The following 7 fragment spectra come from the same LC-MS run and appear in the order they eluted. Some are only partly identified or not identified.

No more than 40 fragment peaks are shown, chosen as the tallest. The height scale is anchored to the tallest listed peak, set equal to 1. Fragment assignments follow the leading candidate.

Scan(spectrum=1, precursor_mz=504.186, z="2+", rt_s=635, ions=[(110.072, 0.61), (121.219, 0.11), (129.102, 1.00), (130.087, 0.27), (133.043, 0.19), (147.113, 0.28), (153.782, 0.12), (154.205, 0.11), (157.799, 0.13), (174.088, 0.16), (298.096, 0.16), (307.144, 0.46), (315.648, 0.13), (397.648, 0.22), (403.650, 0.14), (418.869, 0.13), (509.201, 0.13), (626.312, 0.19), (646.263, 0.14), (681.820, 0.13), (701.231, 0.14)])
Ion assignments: 147.113 -> y1 +K, 307.144 -> y2 +C[+57.0215], 509.201 -> y4 +SD, 646.263 -> y5 +H, 403.650 -> y6^2+ +C[+57.0215], 701.231 -> b6, 129.102 -> y1-18, 130.087 -> y1-17, 174.088 -> a2, 298.096 -> int C[+57.0215]H, 110.072 -> immonium H, 133.043 -> immonium C(cam)
Call: NSC[+57.0215]HSDC[+57.0215]K
How sure: very strong

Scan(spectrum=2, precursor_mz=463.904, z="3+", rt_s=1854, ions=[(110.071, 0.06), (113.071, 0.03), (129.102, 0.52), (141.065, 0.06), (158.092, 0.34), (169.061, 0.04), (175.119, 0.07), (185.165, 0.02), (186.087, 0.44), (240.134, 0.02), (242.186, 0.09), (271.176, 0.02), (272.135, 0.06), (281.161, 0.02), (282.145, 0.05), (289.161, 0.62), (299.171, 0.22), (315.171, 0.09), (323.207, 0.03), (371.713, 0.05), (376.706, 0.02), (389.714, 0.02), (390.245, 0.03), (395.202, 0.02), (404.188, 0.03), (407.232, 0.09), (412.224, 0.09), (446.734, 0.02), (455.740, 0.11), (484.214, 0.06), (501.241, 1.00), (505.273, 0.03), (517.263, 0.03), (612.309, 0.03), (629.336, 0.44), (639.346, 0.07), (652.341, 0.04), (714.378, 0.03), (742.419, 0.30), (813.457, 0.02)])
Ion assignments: 175.119 -> y1 +R, 390.245 -> y3 +SK, 505.273 -> y4 +N[+0.9840], 652.341 -> y5 +F, 395.202 -> y6^2+ +H, 517.263 -> y8^2+ +PF, 158.092 -> y1-17, 113.071 -> b2-18^2+, 110.071 -> immonium H
Call: NKNPFHFN[+0.9840]SKR
How sure: moderate

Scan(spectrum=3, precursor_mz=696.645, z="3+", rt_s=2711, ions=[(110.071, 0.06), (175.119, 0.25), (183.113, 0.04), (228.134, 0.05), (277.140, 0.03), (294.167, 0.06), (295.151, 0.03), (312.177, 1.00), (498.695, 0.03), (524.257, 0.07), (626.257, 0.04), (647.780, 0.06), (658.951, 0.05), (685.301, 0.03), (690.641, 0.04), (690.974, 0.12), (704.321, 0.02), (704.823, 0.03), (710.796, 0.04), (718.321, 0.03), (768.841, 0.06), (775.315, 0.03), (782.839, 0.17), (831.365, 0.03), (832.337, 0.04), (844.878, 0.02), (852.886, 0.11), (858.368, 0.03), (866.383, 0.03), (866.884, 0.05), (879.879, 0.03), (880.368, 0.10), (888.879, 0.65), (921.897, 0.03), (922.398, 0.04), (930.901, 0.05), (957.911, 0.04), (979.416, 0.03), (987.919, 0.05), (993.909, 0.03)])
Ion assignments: 175.119 -> y1 +R, 312.177 -> y2 +H, 524.257 -> y4 +PD, 930.901 -> y15^2+, 987.919 -> y16^2+ +N, 658.951 -> y16^3+, 228.134 -> b2 +LN, 294.167 -> y2-18, 295.151 -> y2-17, 921.897 -> y15-18^2+, 979.416 -> y16-17^2+, 690.641 -> precursor-18^3+, 690.974 -> precursor-17^3+, 110.071 -> immonium H, 922.398 -> y15-18^2+ iso1
Call: LNEC[+57.0215]QLNNLNALEPDHR + a calcium ion in place of two protons (+37.947 Da) (site open)
How sure: weak

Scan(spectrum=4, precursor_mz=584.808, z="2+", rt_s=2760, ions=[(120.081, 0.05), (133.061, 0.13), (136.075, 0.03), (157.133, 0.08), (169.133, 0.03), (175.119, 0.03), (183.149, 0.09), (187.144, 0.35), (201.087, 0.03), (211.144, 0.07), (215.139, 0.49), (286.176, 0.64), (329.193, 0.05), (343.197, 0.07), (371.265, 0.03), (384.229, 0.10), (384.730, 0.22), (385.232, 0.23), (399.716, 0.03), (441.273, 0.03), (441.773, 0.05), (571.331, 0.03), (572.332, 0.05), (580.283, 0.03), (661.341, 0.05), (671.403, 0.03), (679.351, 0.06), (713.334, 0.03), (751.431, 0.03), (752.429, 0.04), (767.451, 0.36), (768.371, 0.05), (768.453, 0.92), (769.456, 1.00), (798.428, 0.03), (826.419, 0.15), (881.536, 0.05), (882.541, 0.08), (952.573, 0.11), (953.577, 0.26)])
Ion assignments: 133.061 -> y1 +N, 343.197 -> y3 +PL, 580.283 -> b5, 679.351 -> b6 +V, 826.419 -> b7 +F, 661.341 -> b6-18, 798.428 -> a7, 120.081 -> immonium F
Call: INQHSVFPLN
How sure: moderate

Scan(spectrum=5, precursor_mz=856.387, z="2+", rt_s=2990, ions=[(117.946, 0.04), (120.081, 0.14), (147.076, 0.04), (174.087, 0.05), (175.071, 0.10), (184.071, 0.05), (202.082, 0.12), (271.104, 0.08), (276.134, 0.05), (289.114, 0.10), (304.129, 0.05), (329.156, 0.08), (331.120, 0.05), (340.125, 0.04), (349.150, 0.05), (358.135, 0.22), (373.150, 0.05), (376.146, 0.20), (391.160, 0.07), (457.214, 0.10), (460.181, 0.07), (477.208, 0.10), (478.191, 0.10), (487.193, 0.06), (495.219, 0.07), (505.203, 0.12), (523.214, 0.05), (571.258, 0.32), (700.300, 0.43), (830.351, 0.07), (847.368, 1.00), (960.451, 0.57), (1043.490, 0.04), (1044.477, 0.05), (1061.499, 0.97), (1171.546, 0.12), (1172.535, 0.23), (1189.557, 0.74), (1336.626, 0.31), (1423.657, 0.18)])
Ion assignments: 329.156 -> y3 +N[-17.0265]GR, 457.214 -> y4 +Q, 571.258 -> y5 +N, 700.300 -> y6 +E, 847.368 -> y7 +F, 960.451 -> y8 +L, 1061.499 -> y9 +T, 1189.557 -> y10 +Q, 1336.626 -> y11 +F, 1423.657 -> y12 +S, 175.071 -> b2 +SS, 289.114 -> b3 +N, 376.146 -> b4 +S, 523.214 -> b5 +F, 1043.490 -> y9-18, 1044.477 -> y9-17, 1171.546 -> y10-18, 1172.535 -> y10-17, 271.104 -> b3-18, 358.135 -> b4-18, 505.203 -> b5-18, 147.076 -> a2, 495.219 -> a5, 174.087 -> int SN-28, 184.071 -> int SN-18, 202.082 -> int SN, 276.134 -> int FQ, 340.125 -> int NQN[-17.0265], 349.150 -> int NSF, 373.150 -> int FEN-18, 391.160 -> int FEN, 477.208 -> int NSFQ, 120.081 -> immonium F
Call: SSNSFQTLFENQN[-17.0265]GR
How sure: weak
Not ruled out: SSNSFQTLFENQ[-17.0265]NGR - very weak; SSNSFQTLFEN[-17.0265]QNGR - very weak

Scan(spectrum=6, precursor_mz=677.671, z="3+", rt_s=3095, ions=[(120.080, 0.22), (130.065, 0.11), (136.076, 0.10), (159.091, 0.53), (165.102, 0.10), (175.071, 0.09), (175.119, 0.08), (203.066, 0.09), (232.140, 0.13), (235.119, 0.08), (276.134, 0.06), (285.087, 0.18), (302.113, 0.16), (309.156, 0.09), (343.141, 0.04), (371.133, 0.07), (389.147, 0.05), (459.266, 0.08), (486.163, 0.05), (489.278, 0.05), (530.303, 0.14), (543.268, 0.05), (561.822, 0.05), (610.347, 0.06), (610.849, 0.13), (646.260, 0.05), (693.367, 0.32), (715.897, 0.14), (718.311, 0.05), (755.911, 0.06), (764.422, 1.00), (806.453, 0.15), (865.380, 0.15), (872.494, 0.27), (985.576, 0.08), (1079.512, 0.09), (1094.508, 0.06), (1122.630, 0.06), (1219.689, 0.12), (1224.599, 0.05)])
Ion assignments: 175.119 -> y1 +R, 489.278 -> y4 +NSI, 872.494 -> y8, 985.576 -> y9 +I, 1122.630 -> y10 +H, 561.822 -> y10^2+, 1219.689 -> y11 +P, 610.347 -> y11^2+, 715.897 -> y13^2+ +PN, 764.422 -> y14^2+ +P, 203.066 -> b2 +N[+0.9840]S, 389.147 -> b3 +W, 755.911 -> y14-17^2+, 371.133 -> b3-18, 486.163 -> b4-18, 175.071 -> a2, 235.119 -> int PH, 302.113 -> int WD, 309.156 -> int PPN, 543.268 -> int PPNPH, 159.091 -> immonium W
Call: N[+0.9840]SWDPPNPHIGINVNSIR
How sure: very strong

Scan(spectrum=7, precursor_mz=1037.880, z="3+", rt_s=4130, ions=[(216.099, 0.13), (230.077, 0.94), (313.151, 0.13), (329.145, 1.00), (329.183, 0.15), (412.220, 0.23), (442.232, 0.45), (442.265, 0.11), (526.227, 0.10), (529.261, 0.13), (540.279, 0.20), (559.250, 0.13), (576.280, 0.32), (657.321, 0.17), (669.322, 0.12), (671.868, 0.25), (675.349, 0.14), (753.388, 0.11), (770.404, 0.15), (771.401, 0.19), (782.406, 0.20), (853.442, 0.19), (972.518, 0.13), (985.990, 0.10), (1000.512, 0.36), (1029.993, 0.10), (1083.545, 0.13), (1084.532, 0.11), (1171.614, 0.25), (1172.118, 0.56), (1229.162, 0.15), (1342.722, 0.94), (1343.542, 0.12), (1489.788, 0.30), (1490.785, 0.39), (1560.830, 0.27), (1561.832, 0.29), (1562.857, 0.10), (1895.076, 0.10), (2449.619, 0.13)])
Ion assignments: 1342.722 -> y12, 671.868 -> y12^2+, 1489.788 -> y13 +F, 1560.830 -> y14 +A, 1171.614 -> y21^2+, 230.077 -> b2 +DN, 329.145 -> b3 +V, 442.232 -> b4 +I, 529.261 -> b5 +S, 657.321 -> b6 +Q, 770.404 -> b7 +I, 216.099 -> int SQ, 313.151 -> int PSQ, 329.183 -> int ISQ, 412.220 -> int PSQV, 442.265 -> int ISQI, 540.279 -> int PSQVQ, 669.322 -> int PSQVQE, 1172.118 -> y21^2+ iso1, 1490.785 -> y13 iso1, 1561.832 -> y14 iso1
Call: DNVISQIPSQVQELAFPGSAK[+58.0055]DIENLIK
How sure: very weak

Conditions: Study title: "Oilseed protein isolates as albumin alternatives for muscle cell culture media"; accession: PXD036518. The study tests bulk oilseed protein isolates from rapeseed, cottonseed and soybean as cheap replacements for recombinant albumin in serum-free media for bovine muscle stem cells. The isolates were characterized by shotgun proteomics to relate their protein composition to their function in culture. Recorded for this sample: organism: Glycine max; material: soybean protein isolate; extract: alkaline extraction, acid precipitation, soluble at pH 7.2, ultrafiltration 3 kDa. For digestion, trypsin was used. Spectra from Orbitrap Exploris 480, fragmentation method HCD.